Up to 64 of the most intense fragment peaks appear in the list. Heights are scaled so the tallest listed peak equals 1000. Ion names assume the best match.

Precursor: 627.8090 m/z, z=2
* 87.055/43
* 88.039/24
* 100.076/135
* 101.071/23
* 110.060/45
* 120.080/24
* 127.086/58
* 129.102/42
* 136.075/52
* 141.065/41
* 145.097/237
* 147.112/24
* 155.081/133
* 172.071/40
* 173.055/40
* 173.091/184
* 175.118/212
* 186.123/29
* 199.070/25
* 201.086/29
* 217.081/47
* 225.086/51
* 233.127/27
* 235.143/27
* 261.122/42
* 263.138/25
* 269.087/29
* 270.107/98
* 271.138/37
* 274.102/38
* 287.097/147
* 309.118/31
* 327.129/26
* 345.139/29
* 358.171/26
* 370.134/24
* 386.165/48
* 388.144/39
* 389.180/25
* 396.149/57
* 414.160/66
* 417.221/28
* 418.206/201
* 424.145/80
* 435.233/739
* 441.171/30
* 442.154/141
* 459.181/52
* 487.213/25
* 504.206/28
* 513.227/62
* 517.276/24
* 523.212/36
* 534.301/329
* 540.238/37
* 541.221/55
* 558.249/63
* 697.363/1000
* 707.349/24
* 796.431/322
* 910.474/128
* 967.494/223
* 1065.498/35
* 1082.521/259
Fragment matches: 175.12 [y1 +R], 435.23 [y3 +PY], 534.30 [y4 +V], 697.36 [y5 +Y], 796.43 [y6 +V], 910.47 [y7 +N], 967.49 [y8 +G], 1082.52 [y9 +D], 173.09 [b2 +AT], 345.14 [b4 +DG], 459.18 [b5 +N], 558.25 [b6 +V], 417.22 [y3-18], 418.21 [y3-17], 517.28 [y4-17], 1065.50 [y9-17], 155.08 [b2-18], 270.11 [b3-18], 327.13 [b4-18], 441.17 [b5-18], 442.15 [b5-17], 540.24 [b6-18], 541.22 [b6-17], 145.10 [a2], 172.07 [internal GN], 173.06 [internal DG], 199.07 [internal TD-18], 217.08 [internal TD], 233.13 [internal PY-28], 235.14 [internal VY-28], 261.12 [internal PY], 263.14 [internal VY], 271.14 [internal GNV], 274.10 [internal TDG], 287.10 [internal DGN], 386.17 [internal DGNV], 388.14 [internal TDGN], 87.06 [Imm-N], 88.04 [Imm-D], 136.08 [Imm-Y]
Call: ATDGNVYVPYR - firm, 99%
Formula: C56H83N15O18
Precursor mass error: -0.5 ppm
Bond coverage: 8 of 10
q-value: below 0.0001
Protein match: Metalloendopeptidase (LOC115580129, A0A671UL10)
Order not fixed by the main ion series: A1-T2, P9-Y10

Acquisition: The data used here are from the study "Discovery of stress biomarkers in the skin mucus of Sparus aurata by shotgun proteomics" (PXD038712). Organism: Sparus aurata. Conditions of this sample: material: skin mucus; treatment: hypoxia. Digestion of the proteins employed trypsin. Analysis was carried out on Q Exactive.